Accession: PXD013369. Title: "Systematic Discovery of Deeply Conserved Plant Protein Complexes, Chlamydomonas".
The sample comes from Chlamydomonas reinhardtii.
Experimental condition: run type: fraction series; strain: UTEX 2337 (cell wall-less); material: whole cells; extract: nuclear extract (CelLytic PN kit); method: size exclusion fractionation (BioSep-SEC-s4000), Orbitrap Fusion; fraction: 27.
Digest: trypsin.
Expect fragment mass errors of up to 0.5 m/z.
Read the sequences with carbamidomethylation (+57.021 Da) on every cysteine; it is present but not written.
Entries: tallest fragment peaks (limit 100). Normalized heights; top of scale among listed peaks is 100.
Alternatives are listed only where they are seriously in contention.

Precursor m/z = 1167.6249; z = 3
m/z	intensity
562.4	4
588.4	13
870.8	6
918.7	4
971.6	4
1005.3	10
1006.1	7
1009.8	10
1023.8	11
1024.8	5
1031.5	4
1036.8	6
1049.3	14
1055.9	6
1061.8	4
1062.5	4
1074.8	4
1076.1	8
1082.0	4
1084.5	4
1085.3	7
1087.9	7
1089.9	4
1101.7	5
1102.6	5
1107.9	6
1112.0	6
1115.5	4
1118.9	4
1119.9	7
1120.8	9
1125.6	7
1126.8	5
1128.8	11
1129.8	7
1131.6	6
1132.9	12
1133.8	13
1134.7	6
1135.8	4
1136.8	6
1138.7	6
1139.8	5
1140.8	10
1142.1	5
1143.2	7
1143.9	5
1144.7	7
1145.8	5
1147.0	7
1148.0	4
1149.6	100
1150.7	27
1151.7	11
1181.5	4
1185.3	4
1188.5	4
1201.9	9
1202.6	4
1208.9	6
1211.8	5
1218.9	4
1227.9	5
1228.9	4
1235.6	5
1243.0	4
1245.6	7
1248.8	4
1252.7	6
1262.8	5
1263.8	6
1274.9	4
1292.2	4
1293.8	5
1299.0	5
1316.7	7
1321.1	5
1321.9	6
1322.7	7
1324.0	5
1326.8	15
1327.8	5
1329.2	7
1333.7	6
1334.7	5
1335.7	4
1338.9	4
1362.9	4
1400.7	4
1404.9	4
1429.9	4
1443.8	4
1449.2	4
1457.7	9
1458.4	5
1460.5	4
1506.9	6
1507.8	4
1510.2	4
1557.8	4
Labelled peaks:
y5: 588.4
y10: 1149.6
y11 +I: 1262.8
y12 +A: 1333.7
y13 +A: 1404.9
y22(2+): 1128.8
b10: 1031.5
b14: 1429.9
b15 +Q: 1557.8
b21(2+): 1049.3
b29(2+): 1457.7
y10 iso1: 1150.7
y12 iso1: 1334.7
Candidate: TSMIAGQTLQTLALQGGVVNLAAIPGFFLPPSCK, probability 90%
Modified residues: only the fixed ones
Formula: C158H258N40O45S2
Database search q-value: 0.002